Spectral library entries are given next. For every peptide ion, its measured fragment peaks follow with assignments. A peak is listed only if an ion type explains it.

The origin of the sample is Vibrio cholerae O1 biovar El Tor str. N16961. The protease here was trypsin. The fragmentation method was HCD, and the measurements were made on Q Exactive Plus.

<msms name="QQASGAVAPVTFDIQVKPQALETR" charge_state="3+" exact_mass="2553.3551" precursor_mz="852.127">
<masses>101.0711 120.0808 129.0659 169.1333 175.1188 197.1282 216.0977 228.1341 239.1136 240.0974 242.1502 257.1241 268.1655 276.1663 280.1652 287.1347 298.1759 299.1725 310.1505 311.1342 315.1663 328.1614 364.1500 397.1801 398.1656 405.2087 407.7244 415.1927 454.2044 455.1880 471.7716 518.2939 525.2413 526.2252 543.2531 560.2712 589.3349 624.3094 625.2950 641.8774 673.3556 695.3465 699.3883 713.3573 717.3898 772.9240 814.4410 823.4485 846.1221 872.9800 873.4744 891.4683 912.5045 913.0027 921.5091 942.5359 948.5230 957.0269 992.5116 1006.5642 1041.6046 1042.0791 1070.5918 1114.1082 1149.6239 1152.6421 1169.6628 1254.6099 1282.7461 1397.7743 1544.8435 1645.8959 1842.0098</masses>
<heights>9 5 7 6 5 5 6 6 15 33 3 18 4 17 5 8 7 3 9 25 4 9 7 3 8 4 3 3 3 23 4 4 7 37 4 21 4 12 12 10 6 21 4 3 3 6 100 16 27 3 4 6 3 5 70 40 3 49 3 18 25 5 12 10 11 4 27 10 15 12 7 7 8</heights>
<ann>"a_1" "immonium F" "int GA" "int PV-CO" "y_1" "int PV" "int ASG" "int QV" "b_2-H2O" "b_2-NH3" "int IQ" "b_2" "int VAP" "y_2" "int PVT-H2O" "int QAS" "int PVT" "int GAVA" "b_3-H2O" "b_3-NH3" "int SGAV" "b_3" "int TFD" "b_4-H2O" "b_4-NH3" "y_3" "y_7^2" "b_4" "b_5-H2O" "b_5-NH3" "y_8^2" "y_4" "b_6-H2O" "b_6-NH3" "b_6" "int PVTFD" "y_5" "b_7-H2O" "b_7-NH3" "y_11^2" "int PVTFDI" "b_8-H2O" "y_12^2" "b_8" "y_6" "y_13^2" "y_7" "y_14^2" "p-H2O^3" "y_15^2" "y_15^2 iso1" "b_10-H2O" "y_16-H2O^2" "y_16-NH3^2" "y_16^2" "y_8" "y_17-NH3^2" "y_17^2" "b_11-H2O" "y_18^2" "y_9" "y_19^2" "y_20^2" "y_21^2" "y_22^2" "y_10-NH3" "y_10" "b_13-H2O" "y_11" "y_12" "y_13" "y_14" "y_16"</ann>
</msms>
Est. probability: 0.99

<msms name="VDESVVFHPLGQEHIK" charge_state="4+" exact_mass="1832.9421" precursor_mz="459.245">
<masses>101.0712 102.0552 110.0714 120.0808 129.1023 130.0859 147.1124 187.1073 215.1019 260.1971 286.1768 314.0973 332.1088 384.2036 397.2574 413.1657 461.2601 529.7894 603.3232 662.3269 711.3796 745.9102 824.4545 903.4918 921.5143</masses>
<heights>4 16 79 31 70 11 21 31 21 10 10 12 4 23 5 4 10 14 4 14 14 5 10 4 100</heights>
<ann>"immonium Q" "immonium E" "immonium H" "immonium F" "y_1-H2O" "y_1-NH3" "y_1" "a_2" "b_2" "y_2" "int SVV" "int DES-H2O" "int DES" "int VFH" "y_3" "b_4-H2O" "y_8^2" "y_9^2" "y_10^2" "int PLGQEH" "y_6" "y_13^2" "y_7" "y_8-H2O" "y_8"</ann>
</msms>
Est. probability: 0.99

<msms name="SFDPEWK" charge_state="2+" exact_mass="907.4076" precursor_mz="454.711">
<masses>120.0804 129.1017 147.1121 207.1120 227.1013 235.1064 333.1913 342.1265 559.2867 674.3121</masses>
<heights>69 23 9 100 5 8 29 5 45 16</heights>
<ann>"immonium F" "y_1-H2O" "y_1" "a_2" "int PE" "b_2" "y_2" "int DPE" "y_4" "y_5"</ann>
</msms>
Est. probability: 0.98

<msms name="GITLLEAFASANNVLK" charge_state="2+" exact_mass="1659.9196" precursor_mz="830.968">
<masses>102.0549 120.0803 129.1018 130.0859 143.1173 147.1121 171.1123 187.1434 197.1275 199.1795 215.1378 227.1741 243.1315 244.1642 254.1486 260.1953 272.1591 314.1683 356.2163 357.2475 359.2628 367.2324 385.2433 399.1938 456.2802 470.3315 473.3065 480.3166 498.3255 570.3177 587.3500 609.3568 658.3878 680.3935 698.4064 728.3937 745.4186 799.4248 816.4545 963.5220 1034.5596 1145.5900 1146.5760 1163.6000 1276.6816</masses>
<heights>4 32 19 14 21 27 21 14 12 19 34 12 14 9 57 27 63 10 7 11 6 63 40 4 7 13 15 9 11 7 18 7 28 7 8 6 75 8 84 94 81 16 10 100 48</heights>
<ann>"immonium E" "immonium F" "y_1-H2O" "y_1-NH3" "a_2" "y_1" "b_2" "int IT-CO" "int IT-H2O" "int LL-CO" "int IT" "int LL" "int LE" "a_3" "b_3-H2O" "y_2" "b_3" "int LEA" "int LLE" "a_4" "y_3" "b_4-H2O" "b_4" "int ANNV" "y_4-NH3" "a_5" "y_4" "b_5-H2O" "b_5" "y_5-NH3" "y_5" "b_6-H2O" "y_6" "b_7-H2O" "b_7" "y_7-NH3" "y_7" "y_8-NH3" "y_8" "y_9" "y_10" "y_11-H2O" "y_11-NH3" "y_11" "y_12"</ann>
</msms>
Est. probability: 0.99